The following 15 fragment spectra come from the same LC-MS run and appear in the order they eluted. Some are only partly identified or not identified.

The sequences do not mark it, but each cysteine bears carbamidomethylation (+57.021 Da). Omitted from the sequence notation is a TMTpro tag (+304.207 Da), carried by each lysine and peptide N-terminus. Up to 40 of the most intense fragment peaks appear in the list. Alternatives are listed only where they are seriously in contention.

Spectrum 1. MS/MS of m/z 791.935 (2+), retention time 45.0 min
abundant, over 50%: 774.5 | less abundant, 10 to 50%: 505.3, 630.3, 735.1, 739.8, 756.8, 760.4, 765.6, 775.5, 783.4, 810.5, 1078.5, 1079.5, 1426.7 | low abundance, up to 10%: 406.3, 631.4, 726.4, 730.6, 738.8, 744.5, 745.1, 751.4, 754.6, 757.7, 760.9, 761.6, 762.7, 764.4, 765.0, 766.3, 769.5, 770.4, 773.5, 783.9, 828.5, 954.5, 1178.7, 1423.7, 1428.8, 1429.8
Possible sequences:
- TVPHVDAAANAGR (0.90)
Residues the ladder does not order: P3-D6, A7-R13
Peaks accounted for: 810.5 a(5) | 1078.5 y(11) | 630.3 y(7) | 505.3 b(2) | 783.9 p-NH3++ | 406.3 b(1)

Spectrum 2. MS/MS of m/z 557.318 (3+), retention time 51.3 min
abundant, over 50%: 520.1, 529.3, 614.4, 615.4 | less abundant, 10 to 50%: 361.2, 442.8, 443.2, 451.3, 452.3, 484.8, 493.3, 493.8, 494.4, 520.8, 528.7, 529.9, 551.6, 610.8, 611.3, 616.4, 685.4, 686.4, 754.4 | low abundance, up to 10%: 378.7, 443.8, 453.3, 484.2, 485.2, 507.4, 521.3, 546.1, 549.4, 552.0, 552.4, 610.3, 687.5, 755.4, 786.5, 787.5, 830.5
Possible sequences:
- HELAETAYK (0.99)
Residues the ladder does not order: H1-E5
Peaks accounted for: 614.4 y(2) | 529.3 b(7)++ | 451.3 y(1) | 610.8 b(8)++ | 551.6 p-H2O+++ | 443.2 b(5)++ | 685.4 y(3) | 493.3 b(6)++ | 484.2 b(6)-H2O++ | 786.5 y(4)

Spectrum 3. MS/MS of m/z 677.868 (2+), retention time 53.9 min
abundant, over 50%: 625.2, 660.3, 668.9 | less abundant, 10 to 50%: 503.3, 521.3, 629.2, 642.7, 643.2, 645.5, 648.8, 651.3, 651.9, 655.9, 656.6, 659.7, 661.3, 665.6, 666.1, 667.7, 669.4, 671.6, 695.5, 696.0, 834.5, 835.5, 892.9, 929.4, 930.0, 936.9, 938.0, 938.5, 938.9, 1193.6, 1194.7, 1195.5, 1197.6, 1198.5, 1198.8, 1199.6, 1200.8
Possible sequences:
- TDVSGAPTFR (0.90)
Residues the ladder does not order: T1-D2, V3-R10
Peaks accounted for: 668.9 p-H2O++ | 834.5 y(8) | 521.3 b(2) | 503.3 b(2)-H2O or y(4)-NH3

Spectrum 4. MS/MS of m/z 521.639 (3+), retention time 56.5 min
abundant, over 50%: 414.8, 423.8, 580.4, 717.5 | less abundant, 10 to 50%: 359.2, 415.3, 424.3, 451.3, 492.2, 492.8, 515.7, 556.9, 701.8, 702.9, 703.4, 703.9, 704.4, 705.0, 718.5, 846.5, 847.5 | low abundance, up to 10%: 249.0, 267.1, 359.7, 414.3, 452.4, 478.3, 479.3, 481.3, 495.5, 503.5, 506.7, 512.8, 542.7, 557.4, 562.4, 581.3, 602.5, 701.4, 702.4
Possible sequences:
- LLADEHEK (0.99)
Residues the ladder does not order: L1-A3, E5-H6
Peaks accounted for: 717.5 y(3) or b(4) | 423.8 y(4)++ or b(5)++ | 414.8 b(5)-H2O++ or y(4)-H2O++ | 580.4 y(2) | 451.3 y(1) | 556.9 b(7)++ | 492.2 b(6)++ | 359.2 b(4)++ | 515.7 p-H2O+++ | 846.5 y(4) or b(5) | 581.3 y(2) iso1 | 562.4 y(2)-H2O | 503.5 a(2) | 602.5 b(3) | 452.4 y(1) iso1 | 481.3 y(5)++

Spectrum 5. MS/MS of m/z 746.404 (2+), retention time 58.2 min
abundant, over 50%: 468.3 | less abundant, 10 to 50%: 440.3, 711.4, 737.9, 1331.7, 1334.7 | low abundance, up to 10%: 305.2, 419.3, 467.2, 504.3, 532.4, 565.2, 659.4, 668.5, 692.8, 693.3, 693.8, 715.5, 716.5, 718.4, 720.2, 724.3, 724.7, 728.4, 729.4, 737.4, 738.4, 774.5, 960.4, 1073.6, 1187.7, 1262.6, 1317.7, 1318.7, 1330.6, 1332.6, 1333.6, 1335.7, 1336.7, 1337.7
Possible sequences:
- NLWTNQGAGAR (0.90)
Residues the ladder does not order: T4-A10
Peaks accounted for: 737.4 p-H2O++ | 532.4 b(2) | 1317.7 b(10) | 718.4 b(3) | 960.4 y(9) | 1073.6 y(10) | 1318.7 b(10) iso1 | 419.3 b(1) | 504.3 a(2)

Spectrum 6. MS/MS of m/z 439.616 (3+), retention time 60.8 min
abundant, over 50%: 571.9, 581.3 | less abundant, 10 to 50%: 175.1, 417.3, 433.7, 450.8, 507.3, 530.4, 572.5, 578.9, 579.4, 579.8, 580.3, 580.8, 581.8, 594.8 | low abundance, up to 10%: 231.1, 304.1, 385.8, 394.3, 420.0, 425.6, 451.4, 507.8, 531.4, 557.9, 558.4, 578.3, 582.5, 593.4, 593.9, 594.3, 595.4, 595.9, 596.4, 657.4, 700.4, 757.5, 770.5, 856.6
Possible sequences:
- RVGGLLIER (0.99)
Residues the ladder does not order: G4-L5
Peaks accounted for: 571.9 b(8)++ | 507.3 b(7)++ | 175.1 y(1) | 530.4 y(4) | 450.8 b(6)++ | 417.3 y(3) | 433.7 p-H2O+++ | 657.4 b(4)-NH3 | 770.5 b(5)-NH3 | 304.1 y(2) | 856.6 y(8) | 231.1 b(1)++ | 394.3 b(5)++ | 757.5 y(7) | 531.4 y(4) iso1 | 700.4 y(6)

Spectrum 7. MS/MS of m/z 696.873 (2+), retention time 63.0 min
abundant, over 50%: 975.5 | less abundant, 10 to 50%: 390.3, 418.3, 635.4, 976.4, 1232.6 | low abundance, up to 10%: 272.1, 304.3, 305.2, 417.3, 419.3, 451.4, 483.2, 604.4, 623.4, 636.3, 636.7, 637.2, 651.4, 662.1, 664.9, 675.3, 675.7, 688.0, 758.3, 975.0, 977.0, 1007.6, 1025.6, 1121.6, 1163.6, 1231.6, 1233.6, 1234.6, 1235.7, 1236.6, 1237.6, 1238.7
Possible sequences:
- IPGGCAFNPR (0.90)
Residues the ladder does not order: P2-F7, P9-R10
Peaks accounted for: 975.5 y(9) | 418.3 b(1) | 390.3 a(1) | 976.4 y(9) iso1 | 1121.6 b(8) | 1007.6 b(7) | 419.3 b(1) iso1

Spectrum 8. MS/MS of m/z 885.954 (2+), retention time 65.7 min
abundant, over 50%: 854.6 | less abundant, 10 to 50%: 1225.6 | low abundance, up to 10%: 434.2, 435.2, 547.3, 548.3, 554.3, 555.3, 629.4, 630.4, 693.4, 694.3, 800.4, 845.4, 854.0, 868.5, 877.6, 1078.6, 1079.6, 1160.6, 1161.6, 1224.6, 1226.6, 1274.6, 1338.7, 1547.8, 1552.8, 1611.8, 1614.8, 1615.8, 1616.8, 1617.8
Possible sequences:
- EIPGVYDM[Oxidation]GGGLSR (0.90)
Residues the ladder does not order: P3-V5, Y6-D7, G9-R14
Peaks accounted for: 1225.6 b(8) | 547.3 b(2) | 434.2 b(1) | 1078.6 b(7) | 693.4 y(7) | 1224.6 y(12) | 435.2 b(1) iso1 | 1226.6 b(8) iso1 | 800.4 b(5)

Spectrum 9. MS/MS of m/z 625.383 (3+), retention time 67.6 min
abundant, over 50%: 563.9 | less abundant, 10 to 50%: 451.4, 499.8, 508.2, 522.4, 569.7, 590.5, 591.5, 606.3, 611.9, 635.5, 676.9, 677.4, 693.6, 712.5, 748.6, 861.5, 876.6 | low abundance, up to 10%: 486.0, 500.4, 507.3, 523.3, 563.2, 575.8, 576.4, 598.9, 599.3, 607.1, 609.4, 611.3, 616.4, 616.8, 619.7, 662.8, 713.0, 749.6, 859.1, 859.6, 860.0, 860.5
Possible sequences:
- AAELTAHQLIAK (0.98)
Residues the ladder does not order: A1-E3, L4-A6
Peaks accounted for: 563.9 b(8)++ | 522.4 y(2) | 676.9 b(10)++ | 635.5 y(3) | 748.6 y(4) | 451.4 y(1) | 712.5 b(11)++ | 499.8 b(7)++ | 861.5 b(6) | 876.6 y(5) | 507.3 y(6)++ | 576.4 b(3) | 859.6 y(5)-NH3 | 523.3 y(2) iso1 | 749.6 y(4) iso1

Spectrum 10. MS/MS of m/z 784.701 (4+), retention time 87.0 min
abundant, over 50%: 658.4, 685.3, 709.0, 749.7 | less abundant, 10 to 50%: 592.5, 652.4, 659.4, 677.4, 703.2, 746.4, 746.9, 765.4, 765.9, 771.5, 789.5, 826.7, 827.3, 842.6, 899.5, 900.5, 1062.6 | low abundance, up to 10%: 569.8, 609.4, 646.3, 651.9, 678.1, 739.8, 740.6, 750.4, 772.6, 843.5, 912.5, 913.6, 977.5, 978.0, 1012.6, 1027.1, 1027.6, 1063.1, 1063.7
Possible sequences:
- ASARPVVVVAVNGGNEEVALGALPTALTR (0.90)
Residues the ladder does not order: A1-V11, N12-A19, P24-R29
Peaks accounted for: 658.4 y(6) | 899.5 y(9) | 771.5 y(7) | 900.5 y(9) iso1 | 659.4 y(6) iso1 | 842.6 y(8) | 677.4 b(11)++ | 1062.6 b(19)++ | 772.6 y(7) iso1 | 843.5 y(8) iso1 | 1012.6 y(10)

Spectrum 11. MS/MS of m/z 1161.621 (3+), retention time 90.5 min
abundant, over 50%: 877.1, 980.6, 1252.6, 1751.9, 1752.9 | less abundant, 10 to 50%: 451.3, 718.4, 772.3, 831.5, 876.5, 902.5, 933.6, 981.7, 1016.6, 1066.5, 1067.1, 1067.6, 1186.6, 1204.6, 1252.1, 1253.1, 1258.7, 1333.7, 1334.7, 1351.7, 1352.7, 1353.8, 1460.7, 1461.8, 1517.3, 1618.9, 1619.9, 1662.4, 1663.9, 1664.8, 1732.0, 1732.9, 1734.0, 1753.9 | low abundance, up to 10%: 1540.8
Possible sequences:
- VAAGDIANSTFPVAIPGHSDYDPYGVLK (0.90)
Residues the ladder does not order: A2-D5, S9-T10, P12-A14, P16-D20, Y21-D22, P23-L27
Peaks accounted for: 980.6 y(6) | 1252.6 b(22)++ | 1752.9 y(13) iso1 | 1751.9 y(13) | 981.7 y(6) iso1 | 1732.9 b(15) iso1 | 1351.7 b(11) | 876.5 y(13)++ | 1732.0 b(15) | 1352.7 b(11) iso1 | 718.4 b(5) | 1460.7 y(10) or b(26)++ | 1067.1 y(17)++ | 1333.7 b(11)-H2O | 831.5 b(6) | 902.5 b(7) | 1517.3 b(27)++ | 1619.9 b(14) iso1 | 451.3 y(1) | 1618.9 b(14) | 1186.6 b(10)-H2O | 1204.6 b(10) | 1258.7 y(8) | 1016.6 b(8) | 1540.8 y(27)++

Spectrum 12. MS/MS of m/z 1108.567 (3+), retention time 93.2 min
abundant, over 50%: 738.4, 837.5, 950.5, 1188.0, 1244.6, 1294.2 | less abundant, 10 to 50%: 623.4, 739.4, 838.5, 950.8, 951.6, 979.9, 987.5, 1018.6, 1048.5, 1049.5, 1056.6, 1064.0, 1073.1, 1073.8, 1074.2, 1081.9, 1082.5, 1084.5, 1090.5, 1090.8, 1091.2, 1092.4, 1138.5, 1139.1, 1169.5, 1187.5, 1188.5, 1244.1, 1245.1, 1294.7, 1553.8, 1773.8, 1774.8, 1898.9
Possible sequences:
- QSCGTTYSGLAEDVTTGELVLVDDGK (0.90)
Residues the ladder does not order: Q1-V14, T15-E18, D24-K26
Peaks accounted for: 1188.0 b(20)++ | 837.5 y(5) | 738.4 y(4) | 1244.6 b(21)++ | 950.5 y(6) | 739.4 y(4) iso1 | 979.9 b(16)-H2O++ or b(16)-NH3++ | 1049.5 y(7) | 1084.5 b(7)-H2O | 1773.8 b(14) | 623.4 y(3) | 1081.9 b(18)++ | 1774.8 b(14) iso1

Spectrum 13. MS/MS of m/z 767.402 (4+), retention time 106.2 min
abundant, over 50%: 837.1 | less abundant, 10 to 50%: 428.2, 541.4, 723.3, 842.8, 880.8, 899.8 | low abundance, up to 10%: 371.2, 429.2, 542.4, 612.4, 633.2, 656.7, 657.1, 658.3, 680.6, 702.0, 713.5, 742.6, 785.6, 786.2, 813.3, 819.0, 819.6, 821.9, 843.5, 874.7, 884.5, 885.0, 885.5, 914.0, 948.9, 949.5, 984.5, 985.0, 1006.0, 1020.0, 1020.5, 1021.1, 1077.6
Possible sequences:
- TAAELLEGAEEHLVEAADAETALGPVR (0.90)
Residues the ladder does not order: T1-V14, E15-A16, A19-E20, P25-R27
Peaks accounted for: 428.2 y(4) | 541.4 y(5) | 1020.5 b(17)++ | 371.2 y(3) | 884.5 b(14)++ | 429.2 y(4) iso1 | 612.4 y(6) | 984.5 b(16)++ | 713.5 y(7) | 542.4 y(5) iso1 | 1077.6 b(18)++

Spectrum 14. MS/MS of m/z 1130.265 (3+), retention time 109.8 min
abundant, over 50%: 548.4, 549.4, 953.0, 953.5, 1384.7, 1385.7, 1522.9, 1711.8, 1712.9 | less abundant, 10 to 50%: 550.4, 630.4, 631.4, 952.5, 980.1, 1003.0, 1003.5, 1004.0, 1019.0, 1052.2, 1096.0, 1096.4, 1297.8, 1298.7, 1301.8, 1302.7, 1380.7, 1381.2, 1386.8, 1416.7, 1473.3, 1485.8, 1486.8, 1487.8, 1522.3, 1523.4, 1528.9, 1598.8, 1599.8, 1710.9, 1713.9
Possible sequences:
- EVLDAGADLILLDNFTPGETAEAVALVDGR (0.60)
- other (0.40)
Peaks accounted for: 1384.7 y(14) | 1003.5 b(16)++ | 1522.3 b(27)++ | 1301.8 b(10) | 630.4 y(6) | 952.5 b(15)++ | 1485.8 y(15)

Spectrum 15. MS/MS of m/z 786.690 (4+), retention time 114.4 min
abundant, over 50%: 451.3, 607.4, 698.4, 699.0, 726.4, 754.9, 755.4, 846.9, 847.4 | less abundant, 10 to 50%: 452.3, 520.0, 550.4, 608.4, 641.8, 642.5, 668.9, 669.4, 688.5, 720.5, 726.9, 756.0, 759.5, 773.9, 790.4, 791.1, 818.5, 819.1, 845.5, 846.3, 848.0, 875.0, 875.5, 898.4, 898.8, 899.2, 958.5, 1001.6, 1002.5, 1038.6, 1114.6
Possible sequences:
- DVADAYVDELIALDPITGTFLGVK (0.90)
Residues the ladder does not order: D1-V7, D8-L10, P15-F20
Peaks accounted for: 846.9 b(13)++ | 451.3 y(1) | 607.4 y(3) | 550.4 y(2) | 668.9 y(10)++ | 818.5 y(13)++ | 520.0 b(7)++ | 790.4 b(12)++ | 608.4 y(3) iso1 | 720.5 y(4) | 875.0 y(14)++ | 1038.6 b(7) | 452.3 y(1) iso1

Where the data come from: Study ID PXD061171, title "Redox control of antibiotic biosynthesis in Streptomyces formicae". The sample derives from Streptomyces formicae. The sample: material: whole-cell biomass; medium: SFM agar; time: 5 days growth. Digest: trypsin. How were the spectra acquired? On Orbitrap Eclipse, using CID. Fragment masses are of low resolution, good to about 0.5 m/z.